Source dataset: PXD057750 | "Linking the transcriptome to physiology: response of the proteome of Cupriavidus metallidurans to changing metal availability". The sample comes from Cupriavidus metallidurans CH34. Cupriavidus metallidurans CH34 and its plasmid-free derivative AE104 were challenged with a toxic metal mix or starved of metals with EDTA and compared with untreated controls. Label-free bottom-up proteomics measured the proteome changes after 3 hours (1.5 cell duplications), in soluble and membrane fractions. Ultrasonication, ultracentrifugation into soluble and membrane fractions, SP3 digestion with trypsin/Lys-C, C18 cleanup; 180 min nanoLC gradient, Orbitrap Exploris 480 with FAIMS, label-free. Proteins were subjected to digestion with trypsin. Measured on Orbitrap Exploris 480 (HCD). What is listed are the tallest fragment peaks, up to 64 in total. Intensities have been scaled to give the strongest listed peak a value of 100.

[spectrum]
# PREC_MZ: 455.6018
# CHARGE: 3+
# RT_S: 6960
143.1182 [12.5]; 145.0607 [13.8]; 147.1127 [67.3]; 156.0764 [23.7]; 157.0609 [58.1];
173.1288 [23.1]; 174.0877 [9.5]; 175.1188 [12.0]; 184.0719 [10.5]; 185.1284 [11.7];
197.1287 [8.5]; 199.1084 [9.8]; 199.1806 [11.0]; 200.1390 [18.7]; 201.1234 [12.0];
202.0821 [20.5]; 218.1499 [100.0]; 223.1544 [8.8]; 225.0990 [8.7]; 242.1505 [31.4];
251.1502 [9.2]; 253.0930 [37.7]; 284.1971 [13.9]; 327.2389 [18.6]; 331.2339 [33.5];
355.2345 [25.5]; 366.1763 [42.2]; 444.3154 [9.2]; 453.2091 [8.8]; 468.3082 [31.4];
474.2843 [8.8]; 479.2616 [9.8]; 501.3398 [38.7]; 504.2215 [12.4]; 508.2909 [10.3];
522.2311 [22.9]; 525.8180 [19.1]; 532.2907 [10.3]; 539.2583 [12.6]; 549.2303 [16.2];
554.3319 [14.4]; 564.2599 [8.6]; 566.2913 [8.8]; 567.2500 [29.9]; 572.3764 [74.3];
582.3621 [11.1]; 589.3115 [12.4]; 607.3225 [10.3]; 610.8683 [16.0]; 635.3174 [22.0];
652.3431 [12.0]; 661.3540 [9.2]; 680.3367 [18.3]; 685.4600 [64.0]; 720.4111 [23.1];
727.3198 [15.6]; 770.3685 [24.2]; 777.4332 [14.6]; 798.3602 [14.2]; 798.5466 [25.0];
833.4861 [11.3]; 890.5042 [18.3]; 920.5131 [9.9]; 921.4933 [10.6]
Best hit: (+57.02)-GSIDHILAGLIAK
Chance of being right: 0.70
Next best: nothing close
Precursor neutral mass: 1363.784 Da
Fragment assignments: 147.1127 y1+ +K | 218.1499 y2+ +A | 331.2339 y3+ +I | 444.3154 y4+ +L | 501.3398 y5+ +G | 572.3764 y6+ +A | 685.4600 y7+ +L | 798.5466 y8+ +I | 468.3082 y9++ +H | 525.8180 y10++ +D | 582.3621 y11++ +I | 202.0821 b2+ +(+57.02)-GS | 567.2500 b5+ +IDH | 680.3367 b6+ +I | 200.1390 y2-H2O+ | 201.1234 y2-NH3+ | 184.0719 b2-H2O+ | 174.0877 a2+ | 539.2583 a5+ | 652.3431 a6+ | 185.1284 int LA | 223.1544 int HI-CO | 225.0990 int DH-CO | 242.1505 int LAG | 251.1502 int HI | 253.0930 int DH | 284.1971 int GLI | 355.2345 int ILAG | 366.1763 int IDH | 453.2091 int SIDH | 479.2616 int IDHI